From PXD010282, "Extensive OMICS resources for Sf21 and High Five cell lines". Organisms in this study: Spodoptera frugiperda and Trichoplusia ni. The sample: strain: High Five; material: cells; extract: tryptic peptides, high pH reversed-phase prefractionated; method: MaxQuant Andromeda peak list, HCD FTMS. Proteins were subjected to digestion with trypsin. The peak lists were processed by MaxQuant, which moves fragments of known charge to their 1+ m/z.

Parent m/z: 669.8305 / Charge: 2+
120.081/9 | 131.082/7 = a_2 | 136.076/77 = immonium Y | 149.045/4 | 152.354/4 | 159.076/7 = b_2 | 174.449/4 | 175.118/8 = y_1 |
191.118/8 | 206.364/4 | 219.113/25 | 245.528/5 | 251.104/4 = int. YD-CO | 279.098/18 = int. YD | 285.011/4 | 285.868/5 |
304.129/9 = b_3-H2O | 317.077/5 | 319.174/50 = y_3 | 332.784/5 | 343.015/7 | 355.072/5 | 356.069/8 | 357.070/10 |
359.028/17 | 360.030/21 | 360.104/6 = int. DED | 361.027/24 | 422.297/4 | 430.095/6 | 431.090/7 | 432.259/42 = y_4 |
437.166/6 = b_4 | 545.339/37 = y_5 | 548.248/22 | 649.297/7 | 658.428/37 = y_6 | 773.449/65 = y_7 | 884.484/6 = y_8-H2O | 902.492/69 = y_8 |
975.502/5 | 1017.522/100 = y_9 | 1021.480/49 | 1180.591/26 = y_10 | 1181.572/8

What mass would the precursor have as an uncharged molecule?
Using (m/z − 1.00728) × 2, the mass is 1337.646 Da.

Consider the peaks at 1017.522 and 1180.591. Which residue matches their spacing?
The interval measures 163.069 and matches tyrosine (Y), residue mass 163.063.

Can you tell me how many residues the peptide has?
Peptide length = 12 residues.

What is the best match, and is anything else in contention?
GTYDEDLLLGSR
Posterior probability: 0.99

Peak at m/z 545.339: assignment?
The signal at m/z 545.339 is annotated y_5: the last 5 residues (LLGSR), charge 1+.